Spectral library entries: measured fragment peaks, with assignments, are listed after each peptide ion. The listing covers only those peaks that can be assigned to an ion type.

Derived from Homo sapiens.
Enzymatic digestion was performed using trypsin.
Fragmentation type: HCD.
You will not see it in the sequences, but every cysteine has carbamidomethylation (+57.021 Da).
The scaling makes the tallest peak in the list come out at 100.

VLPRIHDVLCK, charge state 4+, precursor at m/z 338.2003
110.07 31 imm H
129.10 47 y(1)-H2O
130.09 13 y(1)-NH3
133.04 9 imm C(cam)
147.11 24 y(1)
185.17 48 a(2)
213.16 8 b(2)
307.14 33 y(2)
379.88 100 y(9)+++
416.25 13 b(7)++
417.57 47 y(10)+++
420.23 28 y(3)
519.30 10 y(4)
569.32 47 y(9)++
634.33 12 y(5)
831.48 9 b(7)
Posterior probability: 0.99

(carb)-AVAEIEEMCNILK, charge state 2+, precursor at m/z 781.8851
102.06 4 imm E
115.05 13 b(1)
129.10 7 y(1)-H2O
130.09 8 y(1)-NH3
143.12 9 int VA-CO
147.11 19 y(1)
171.11 15 int VA
173.09 5 int AE-CO
186.12 12 a(2)
200.14 3 int NI-CO
201.09 31 int AE
214.12 100 b(2)
215.14 6 int EI-CO
228.13 4 int NI
242.19 2 y(2)-H2O
243.13 8 int EI
260.20 18 y(2)
275.08 12 int CN
285.16 82 b(3)
292.08 5 int MC
300.16 19 int VAE
314.17 5 int AEI
341.22 2 int NIL
372.12 4 int EEM-H2O
372.18 8 int EIE
373.28 8 y(3)
388.17 13 int CNI
390.13 3 int EEM
406.12 10 int MCN
414.20 47 b(4)
443.21 4 int AEIE
470.30 3 y(4)-NH3
487.32 12 y(4)
501.22 3 int EIEE
519.21 7 int MCNI
527.28 10 b(5)
535.16 4 int EMCN
647.36 17 y(5)
656.33 4 b(6)
778.40 16 y(6)
889.43 3 y(7)-H2O
907.44 19 y(7)
1018.47 7 y(8)-H2O
1036.48 33 y(8)
1149.57 20 y(9)
1260.60 3 y(10)-H2O
1278.61 8 y(10)
1349.64 7 y(11)
Posterior probability: 0.99

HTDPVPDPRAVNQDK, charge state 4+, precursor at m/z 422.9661
101.07 2 imm Q
110.07 31 imm H
129.10 16 y(1)-H2O
130.09 12 y(1)-NH3
143.12 4 int AV-CO
147.11 17 y(1)
169.13 1 int PV-CO
171.11 1 int AV
185.09 5 int DP-CO
197.13 2 int PV
213.09 11 int DP
239.11 5 b(2)
244.13 2 y(2)-H2O
254.16 3 int PR
336.13 5 b(3)-H2O
354.14 28 b(3)
373.17 2 y(3)-NH3
380.53 3 y(10)+++
451.19 27 b(4)
455.25 3 y(8)-H2O++
455.74 9 y(8)-NH3++
464.26 100 y(8)++
504.24 2 y(4)
522.27 1 a(5)
538.31 5 int PRAVN
550.26 3 b(5)
570.30 9 y(10)++
666.37 4 int PRAVNQ
674.35 1 y(6)
927.50 2 y(8)
Posterior probability: 0.99

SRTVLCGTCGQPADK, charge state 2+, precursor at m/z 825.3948
129.10 12 y(1)-H2O
130.09 9 y(1)-NH3
141.10 2 int PA-CO
147.11 22 y(1)
169.10 5 int PA
226.12 3 int QP
227.12 3 b(2)-NH3
244.13 3 y(2)-H2O
262.14 32 y(2)
284.12 30 int PAD
333.18 6 y(3)
412.22 12 y(4)-H2O
430.23 100 y(4)
444.26 7 b(4)
541.26 2 y(5)-NH3
557.34 13 b(5)
601.77 5 b(11)-H2O++
610.78 5 b(11)++
615.31 5 y(6)
717.38 10 b(6)
774.39 3 b(7)
775.35 3 y(7)
816.39 21 p-H2O++
816.88 28 p-NH3++
875.44 8 b(8)
876.40 3 y(8)
933.41 5 y(9)
1035.47 6 b(9)
1092.50 10 b(10)
1192.56 21 a(11)
1206.52 4 y(11)
1220.55 89 b(11)
1388.64 8 b(13)
1503.68 17 b(14)
Posterior probability: 0.99